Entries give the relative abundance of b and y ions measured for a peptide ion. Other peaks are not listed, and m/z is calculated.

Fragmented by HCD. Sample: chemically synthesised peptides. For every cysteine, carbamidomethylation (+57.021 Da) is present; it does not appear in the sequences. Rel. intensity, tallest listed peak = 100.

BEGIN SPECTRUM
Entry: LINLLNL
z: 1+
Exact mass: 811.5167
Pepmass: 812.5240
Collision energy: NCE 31
m/z          rel. int. %  label
227.1754     16           b2
246.1448     5            y2
341.2183     100          b3
359.2289     4            y3
454.3024     39           b4
472.3130     2            y4
567.3865     5            b5
681.4294     2            b6
END SPECTRUM

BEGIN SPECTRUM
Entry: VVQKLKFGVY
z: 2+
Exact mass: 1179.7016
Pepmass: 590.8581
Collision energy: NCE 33
m/z          rel. int. %  label
182.0812     100          y1
199.1441     56           b2
281.1496     18           y2
327.2027     24           b3
427.7604     8            y7²⁺
450.7869     17           b8²⁺
455.2976     5            b4
485.2395     9            y4
491.7896     22           y8²⁺
500.3211     10           b9²⁺
541.3239     55           y9²⁺
568.3817     18           b5
613.3344     40           y5
726.4185     57           y6
843.5451     7            b7
854.5134     81           y7
900.5665     36           b8
982.5720     46           y8
999.6349     11           b9
1081.6405    7            y9
END SPECTRUM

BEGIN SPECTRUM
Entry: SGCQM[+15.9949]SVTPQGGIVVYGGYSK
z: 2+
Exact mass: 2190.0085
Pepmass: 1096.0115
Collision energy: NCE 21
m/z          rel. int. %  label
674.3144     67           y6
766.2858     33           b7
867.3335     67           b8
1324.6896    100          y13
1425.7373    67           y14
END SPECTRUM

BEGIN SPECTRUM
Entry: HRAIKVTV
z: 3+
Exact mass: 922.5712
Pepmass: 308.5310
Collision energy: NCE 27
m/z          rel. int. %  label
110.0706     23           imm. H
118.0863     64           y1
147.5873     17           b2²⁺
183.1059     5            b3²⁺
219.1339     31           y2
239.6479     9            b4²⁺
294.1673     12           b2
303.6954     100          b5²⁺
353.2296     81           b6²⁺
365.2044     10           b3
393.7634     5            y7²⁺
403.7534     47           b7²⁺
446.2973     3            y4
478.2885     49           b4
606.3834     71           b5
705.4518     5            b6
END SPECTRUM